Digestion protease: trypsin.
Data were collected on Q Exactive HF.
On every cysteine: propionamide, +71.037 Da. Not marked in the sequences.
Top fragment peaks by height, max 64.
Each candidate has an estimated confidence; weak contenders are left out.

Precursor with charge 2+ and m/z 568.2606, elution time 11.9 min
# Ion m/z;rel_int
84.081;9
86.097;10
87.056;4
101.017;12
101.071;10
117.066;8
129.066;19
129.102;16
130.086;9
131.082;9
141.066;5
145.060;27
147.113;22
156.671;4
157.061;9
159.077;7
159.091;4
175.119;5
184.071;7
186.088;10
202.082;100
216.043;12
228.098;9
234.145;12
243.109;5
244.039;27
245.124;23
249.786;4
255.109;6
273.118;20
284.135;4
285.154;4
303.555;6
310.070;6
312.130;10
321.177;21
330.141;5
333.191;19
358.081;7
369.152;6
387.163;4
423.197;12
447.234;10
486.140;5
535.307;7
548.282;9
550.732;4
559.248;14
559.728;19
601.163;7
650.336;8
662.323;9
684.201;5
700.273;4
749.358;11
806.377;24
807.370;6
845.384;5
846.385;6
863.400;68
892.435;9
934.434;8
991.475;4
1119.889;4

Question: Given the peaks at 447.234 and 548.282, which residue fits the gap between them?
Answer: Observed 101.048, residue mass 101.048, matched to threonine (T).

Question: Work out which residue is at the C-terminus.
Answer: It is lysine (K).

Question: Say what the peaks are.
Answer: {"147.11": "y1 +K", "333.19": "y2 +W", "447.23": "y3 +N", "548.28": "y4 +T", "662.32": "y5 +N", "749.36": "y6 +S", "806.38": "y7 +G", "863.40": "y8 +G", "934.43": "y9 +A", "145.06": "b2 +SG", "202.08": "b3 +G", "273.12": "b4 +A", "330.14": "b5 +G", "387.16": "b6 +G", "129.10": "y1-H2O", "130.09": "y1-NH3", "845.38": "y8-H2O", "423.20": "y8-H2O^2", "184.07": "b3-H2O", "255.11": "b4-H2O", "312.13": "b5-H2O", "369.15": "b6-H2O", "117.07": "a2", "245.12": "a4", "559.25": "prec-H2O^2", "101.07": "GA-CO internal", "129.07": "GA internal", "186.09": "GGA internal", "243.11": "GGAG internal", "84.08": "immonium K-NH3", "87.06": "immonium N", "159.09": "immonium W"}

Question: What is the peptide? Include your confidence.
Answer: SGGAGGSNTNWK
Match confidence: 99%

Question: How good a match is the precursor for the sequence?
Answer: The computed m/z is 568.2600; the error is therefore +1.1 ppm.

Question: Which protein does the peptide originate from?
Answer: Replication protein A subunit (RPA1, Q0VCV0), residues 432 to 443.

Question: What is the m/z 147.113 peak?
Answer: m/z 147.113 is labelled y1, which refers to the last residue (K), charge 1+.

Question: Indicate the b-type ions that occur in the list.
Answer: b2, b3, b4, b5 and b6.